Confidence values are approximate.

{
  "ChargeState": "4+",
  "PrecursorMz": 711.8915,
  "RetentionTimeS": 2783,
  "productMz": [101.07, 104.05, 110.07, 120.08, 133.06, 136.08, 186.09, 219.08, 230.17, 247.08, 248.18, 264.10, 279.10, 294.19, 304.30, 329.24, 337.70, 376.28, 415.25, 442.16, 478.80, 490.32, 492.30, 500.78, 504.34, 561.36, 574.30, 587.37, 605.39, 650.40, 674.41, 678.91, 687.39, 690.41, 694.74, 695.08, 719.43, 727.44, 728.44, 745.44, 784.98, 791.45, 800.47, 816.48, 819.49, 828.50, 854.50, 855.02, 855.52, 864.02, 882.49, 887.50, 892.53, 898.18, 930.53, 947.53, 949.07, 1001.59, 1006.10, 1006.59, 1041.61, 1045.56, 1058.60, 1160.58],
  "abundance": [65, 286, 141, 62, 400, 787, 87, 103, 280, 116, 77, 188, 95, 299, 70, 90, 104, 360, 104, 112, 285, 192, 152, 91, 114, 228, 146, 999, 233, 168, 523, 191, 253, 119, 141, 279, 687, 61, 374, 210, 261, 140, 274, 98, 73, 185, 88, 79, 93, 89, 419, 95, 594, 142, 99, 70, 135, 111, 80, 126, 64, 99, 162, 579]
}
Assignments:
y(1): 376.28
y(2): 504.34
y(3): 561.36
y(4): 690.41
y(5): 791.45
y(7): 1001.59
y(8): 1058.60
b(3): 574.30
b(4): 687.39
b(5): 800.47
b(6): 887.50
immonium Q: 101.07
intact tag: 230.17
Likeliest peptide: [TMT6plex]-SEQLLSTQGDASQVIGPLTEGQK[TMT6plex]
Match confidence: 90%
Next best: none
PTMs: a TMT 6/10/11-plex tag on the N-terminus and a TMT 6/10/11-plex tag on K23
Precursor error: +3.0 ppm
Precursor neutral mass: 2843.537 Da

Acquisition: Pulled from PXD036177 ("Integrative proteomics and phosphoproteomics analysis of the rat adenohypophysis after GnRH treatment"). Sample from Rattus norvegicus. Sample details: material: adenohypophysis; multiplexed conditions: negative control and GnRH (gonadorelin) treated. Cleaved with trypsin. Fragmentation by HCD; spectra measured on Q Exactive HF.